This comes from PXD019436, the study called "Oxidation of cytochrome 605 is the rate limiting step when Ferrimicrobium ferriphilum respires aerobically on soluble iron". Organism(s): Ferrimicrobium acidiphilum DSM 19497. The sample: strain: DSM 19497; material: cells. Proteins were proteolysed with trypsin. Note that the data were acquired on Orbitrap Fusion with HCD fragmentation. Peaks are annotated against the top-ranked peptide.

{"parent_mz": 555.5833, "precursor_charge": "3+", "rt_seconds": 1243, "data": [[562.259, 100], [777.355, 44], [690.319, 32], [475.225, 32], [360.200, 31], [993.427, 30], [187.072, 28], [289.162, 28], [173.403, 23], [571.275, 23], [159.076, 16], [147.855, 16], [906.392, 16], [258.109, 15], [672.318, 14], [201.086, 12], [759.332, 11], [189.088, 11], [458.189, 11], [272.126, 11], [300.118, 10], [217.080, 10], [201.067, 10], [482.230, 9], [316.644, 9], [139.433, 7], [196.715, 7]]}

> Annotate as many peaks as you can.
y3 +GGR = 289.162, y4 +A = 360.200, y5 +D = 475.225, y6 +S = 562.259, y7 +Q = 690.319, y8 +S = 777.355, y9 +E = 906.392, y10 +S = 993.427, b2 +GE = 187.072, b3 +A = 258.109, b5 +EA = 458.189, b6 +L = 571.275, b7 +T = 672.318, y8-H2O = 759.332, a2 = 159.076, TS internal = 189.088, EA internal = 201.086, AEA internal = 272.126

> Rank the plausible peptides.
GEAEALTSESQSDAGGR, firm

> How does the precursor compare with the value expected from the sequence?
The calculated m/z is 555.5835, so the error is -0.3 ppm.

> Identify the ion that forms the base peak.
The ion y6 gives the peak at m/z 562.259; it corresponds to the last 6 residues (SDAGGR), charge 1+.